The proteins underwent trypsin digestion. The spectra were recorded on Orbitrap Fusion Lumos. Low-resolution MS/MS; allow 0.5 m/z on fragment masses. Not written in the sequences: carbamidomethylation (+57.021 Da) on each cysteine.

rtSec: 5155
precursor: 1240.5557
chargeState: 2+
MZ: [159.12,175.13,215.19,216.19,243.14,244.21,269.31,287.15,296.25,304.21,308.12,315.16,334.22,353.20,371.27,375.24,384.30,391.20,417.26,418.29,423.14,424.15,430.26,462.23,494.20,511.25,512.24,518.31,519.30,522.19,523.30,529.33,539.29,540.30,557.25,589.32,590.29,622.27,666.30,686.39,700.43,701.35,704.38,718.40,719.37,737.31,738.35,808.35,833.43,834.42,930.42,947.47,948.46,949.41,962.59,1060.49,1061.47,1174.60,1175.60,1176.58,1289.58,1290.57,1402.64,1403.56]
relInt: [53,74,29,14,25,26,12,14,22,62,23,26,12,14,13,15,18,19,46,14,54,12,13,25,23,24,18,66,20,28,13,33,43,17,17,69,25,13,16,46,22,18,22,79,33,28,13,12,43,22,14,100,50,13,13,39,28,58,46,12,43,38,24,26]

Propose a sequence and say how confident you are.
ELAGWM[Oxidation]CDVLDNINDEATIER (prob. 99%)

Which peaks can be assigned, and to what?
Imm-W (159.12) | y1 (175.13) | a2 (215.19) | b2 (243.14) | y2-NH3 (287.15) | b3-H2O (296.25) | y2 (304.21) | b4-H2O (353.20) | b4 (371.27) | y3 (417.26) | y3 M+1 (418.29) | y4 (518.31) | y4 M+1 (519.30) | a5 (529.33) | b5-H2O (539.29) | b5-H2O M+1 (540.30) | b5 (557.25) | y5 (589.32) | y5 M+1 (590.29) | b6-H2O (686.39) | y6-H2O (700.43) | b6 (704.38) | y6 (718.40) | y6 M+1 (719.37) | y7 (833.43) | y7 M+1 (834.42) | y8-NH3 (930.42) | y8 (947.47) | y8 M+1 (948.46) | y16 2+ (962.59) | y9 (1060.49) | y9 M+1 (1061.47) | y10 (1174.60) | y10 M+1 (1175.60) | y11 (1289.58) | y11 M+1 (1290.57) | y12 or b12-H2O (1402.64) | b12-NH3 (1403.56)

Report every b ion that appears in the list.
b2, b4, b5 and b6.